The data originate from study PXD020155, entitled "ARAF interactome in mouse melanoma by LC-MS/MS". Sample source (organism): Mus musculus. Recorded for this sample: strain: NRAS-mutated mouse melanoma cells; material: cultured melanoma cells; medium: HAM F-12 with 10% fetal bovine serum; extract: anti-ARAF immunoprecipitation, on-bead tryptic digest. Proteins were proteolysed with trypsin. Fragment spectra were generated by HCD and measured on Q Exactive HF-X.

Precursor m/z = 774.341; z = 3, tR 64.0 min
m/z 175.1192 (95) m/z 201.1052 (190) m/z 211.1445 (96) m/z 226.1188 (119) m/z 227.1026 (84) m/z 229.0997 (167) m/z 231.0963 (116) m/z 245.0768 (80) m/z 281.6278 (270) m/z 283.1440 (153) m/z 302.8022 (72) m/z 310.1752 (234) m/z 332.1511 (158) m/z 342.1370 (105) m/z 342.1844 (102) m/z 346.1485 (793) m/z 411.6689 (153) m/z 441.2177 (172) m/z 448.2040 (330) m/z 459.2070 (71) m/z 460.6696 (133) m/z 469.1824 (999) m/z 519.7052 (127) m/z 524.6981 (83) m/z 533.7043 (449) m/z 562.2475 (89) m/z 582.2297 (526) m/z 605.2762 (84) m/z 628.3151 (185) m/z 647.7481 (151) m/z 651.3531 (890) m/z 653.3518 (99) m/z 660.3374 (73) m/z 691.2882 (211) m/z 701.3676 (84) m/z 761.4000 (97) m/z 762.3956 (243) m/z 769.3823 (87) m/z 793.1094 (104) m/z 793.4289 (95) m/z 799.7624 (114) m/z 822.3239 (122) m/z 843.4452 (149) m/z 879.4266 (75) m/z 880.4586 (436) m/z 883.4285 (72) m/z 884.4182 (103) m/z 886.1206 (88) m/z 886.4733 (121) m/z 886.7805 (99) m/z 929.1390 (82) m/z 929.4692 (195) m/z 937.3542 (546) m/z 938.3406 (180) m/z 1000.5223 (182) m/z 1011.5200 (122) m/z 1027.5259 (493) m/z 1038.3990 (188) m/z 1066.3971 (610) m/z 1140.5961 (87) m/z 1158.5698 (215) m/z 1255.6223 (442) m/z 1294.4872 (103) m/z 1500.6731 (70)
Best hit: RN[-17.0265]GHNEMDEPMFTQPLMYK (prob. 65%); else RNGHN[-17.0265]EMDEPMFTQPLMYK (prob. 5%)
Measured neutral mass: 2320.001 Da
Explained peaks (top candidate):
| m/z | ion |
|---|---|
| 201.1052 | PM-CO internal |
| 211.1445 | PL internal |
| 226.1188 | QP internal |
| 227.1026 | EP internal |
| 229.0997 | PM internal |
| 245.0768 | DE internal |
| 281.6278 | b5++ |
| 310.1752 | y2 |
| 342.1844 | PLM internal |
| 346.1485 | b6++ |
| 411.6689 | b7++ |
| 441.2177 | y3 |
| 448.2040 | b4 |
| 460.6696 | b8-NH3++ |
| 469.1824 | b8++ |
| 524.6981 | b9-H2O++ |
| 533.7043 | b9++ |
| 562.2475 | b5 |
| 582.2297 | b10++ |
| 605.2762 | PMFTQ internal |
| 628.3151 | y10++ |
| 647.7481 | b11++ |
| 651.3531 | y5 |
| 691.2882 | b6 |
| 822.3239 | b7 |
| 880.4586 | y7 |
| 937.3542 | b8 |
| 1027.5259 | y8 |
| 1038.3990 | a9 |
| 1066.3971 | b9 |
| 1158.5698 | y9 |
| 1255.6223 | y10 |
| 1294.4872 | b11 |